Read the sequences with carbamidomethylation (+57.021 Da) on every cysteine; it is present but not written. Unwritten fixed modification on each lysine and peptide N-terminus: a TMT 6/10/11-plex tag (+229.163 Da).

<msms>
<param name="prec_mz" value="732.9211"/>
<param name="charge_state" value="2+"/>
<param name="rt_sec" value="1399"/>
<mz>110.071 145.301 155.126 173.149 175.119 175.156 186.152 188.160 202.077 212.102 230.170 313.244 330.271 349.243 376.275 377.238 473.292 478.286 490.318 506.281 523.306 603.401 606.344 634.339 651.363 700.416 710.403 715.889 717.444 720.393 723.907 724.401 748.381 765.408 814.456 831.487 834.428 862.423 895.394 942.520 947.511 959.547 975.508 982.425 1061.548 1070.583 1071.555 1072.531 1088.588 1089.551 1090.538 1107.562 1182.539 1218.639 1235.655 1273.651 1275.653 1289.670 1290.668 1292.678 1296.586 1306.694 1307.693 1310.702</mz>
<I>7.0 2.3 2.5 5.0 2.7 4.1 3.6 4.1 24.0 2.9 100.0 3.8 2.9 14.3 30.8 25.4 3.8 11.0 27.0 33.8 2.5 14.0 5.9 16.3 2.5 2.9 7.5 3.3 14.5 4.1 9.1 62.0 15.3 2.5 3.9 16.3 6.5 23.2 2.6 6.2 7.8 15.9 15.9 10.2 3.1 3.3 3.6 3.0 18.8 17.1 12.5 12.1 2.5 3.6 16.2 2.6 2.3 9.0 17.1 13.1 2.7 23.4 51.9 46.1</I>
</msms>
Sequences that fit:
1. FEQNNLNK (90%)
Mods: only the fixed ones; Formula: C59[13C]8H107N15[15N]2O19; Calculated mass: 1463.8138 Da; Error: +9.4 ppm; Cleavages seen: 7 of 7; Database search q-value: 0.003; Residues whose order the peaks leave open: none
Fragment annotation: y_1 (376.275) | y_2 (490.318) | y_3 (603.401) | y_4 (717.444) | y_5 (831.487) | y_6 (959.547) | y_7 (1088.588) | b_1 (377.238) | b_2 (506.281) | b_3 (634.339) | b_4 (748.381) | b_5 (862.423) | b_6 (975.508) | b_7 (1089.551) | y_2-NH3 (473.292) | y_4-NH3 (700.416) | y_5-NH3 (814.456) | y_6-NH3 (942.520) | y_7-H2O (1070.583) | b_7-NH3 (1072.531) | a_1 (349.243) | a_2 (478.286) | a_3 (606.344) | a_5 (834.428) | a_6 (947.511) | parent-H2O^2+ (723.907) | parent-NH3^2+ (724.401) | whole tag (230.170)

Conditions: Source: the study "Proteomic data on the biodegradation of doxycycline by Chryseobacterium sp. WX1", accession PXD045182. The origin of the sample is Chryseobacterium sp. P567. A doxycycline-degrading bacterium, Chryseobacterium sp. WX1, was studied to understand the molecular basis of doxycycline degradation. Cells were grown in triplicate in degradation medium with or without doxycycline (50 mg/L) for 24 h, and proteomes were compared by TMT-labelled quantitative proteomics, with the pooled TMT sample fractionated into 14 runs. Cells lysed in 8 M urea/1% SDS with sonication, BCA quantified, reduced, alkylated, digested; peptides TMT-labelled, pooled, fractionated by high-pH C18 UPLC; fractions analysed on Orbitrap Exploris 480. The sample: strain: WX1; material: cells; time: 24 h; medium: doxycycline degradation medium. Proteolytic enzyme: trypsin. Run on Orbitrap Exploris 480, fragmented with HCD.